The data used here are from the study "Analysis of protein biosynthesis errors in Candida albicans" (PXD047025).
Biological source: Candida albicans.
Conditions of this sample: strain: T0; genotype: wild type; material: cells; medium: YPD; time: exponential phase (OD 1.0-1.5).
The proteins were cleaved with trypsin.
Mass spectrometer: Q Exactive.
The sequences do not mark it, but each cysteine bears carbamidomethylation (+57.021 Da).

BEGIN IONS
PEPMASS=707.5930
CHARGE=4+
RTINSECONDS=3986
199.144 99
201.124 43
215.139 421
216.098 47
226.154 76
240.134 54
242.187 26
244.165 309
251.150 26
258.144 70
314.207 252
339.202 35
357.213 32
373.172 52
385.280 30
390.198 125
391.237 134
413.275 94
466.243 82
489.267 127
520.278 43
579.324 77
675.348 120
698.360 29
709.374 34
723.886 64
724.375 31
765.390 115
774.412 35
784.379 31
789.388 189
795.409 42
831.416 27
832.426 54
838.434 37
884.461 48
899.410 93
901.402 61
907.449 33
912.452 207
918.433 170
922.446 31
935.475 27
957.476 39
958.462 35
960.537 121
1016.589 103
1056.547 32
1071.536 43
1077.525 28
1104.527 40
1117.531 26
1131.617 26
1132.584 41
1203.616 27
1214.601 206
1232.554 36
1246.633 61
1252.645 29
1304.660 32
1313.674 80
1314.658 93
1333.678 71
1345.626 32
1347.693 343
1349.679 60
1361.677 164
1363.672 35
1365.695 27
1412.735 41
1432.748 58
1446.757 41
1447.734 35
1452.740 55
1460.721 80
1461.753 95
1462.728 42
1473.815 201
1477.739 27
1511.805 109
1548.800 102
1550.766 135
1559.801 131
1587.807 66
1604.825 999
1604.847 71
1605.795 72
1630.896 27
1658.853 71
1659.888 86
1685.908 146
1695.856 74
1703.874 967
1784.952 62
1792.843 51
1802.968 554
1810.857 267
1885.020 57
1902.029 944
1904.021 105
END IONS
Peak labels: 1347.693: b(12)-H2O; 1810.857: b(16); 912.452: b(8); 789.388: y(6); 918.433: y(7); 489.267: y(4); 390.198: y(3); 675.348: y(5); 765.390: b(7); 466.243: b(4); 579.324: b(5); 1695.856: b(15); 258.144: y(2)-H2O; 901.402: y(7)-NH3; 1452.740: b(13); 373.172: y(3)-NH3; 1792.843: b(16)-H2O; 884.461: a(8); 216.098: b(2); 958.462: y(16) 2+; 357.213: internal KDL; 1252.645: b(11); 1365.695: b(12)
Putative peptide: NTIHIEGFPKDLSQDDVENWVNEK
Confidence in the match: 0.99
Mass error: -1.1 ppm
Bonds covered: 15 of 23
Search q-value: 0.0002
Protein: Lhp1p (LHP1, A0A1D8PE36)
Organism: Candida albicans
Neutral mass: 2826.343 Da
Residues whose order the peaks leave open: N1-T2, I3-H4, E6-G7, P9-D11, Q14-D15, N22-K24
Probable second peptide in the scan: TIVVVGTVTDDNRLLEFPK, 3+, precursor 706.06. Ions: 215.139: b(2); 244.165: y(2); 314.207: b(3); 391.237: y(3); 413.275: b(4); 520.278: y(4); 1016.589: y(8); 1131.617: y(9); 1446.757: y(12); 1604.825: y(14); 1802.968: y(16); 1902.029: y(17)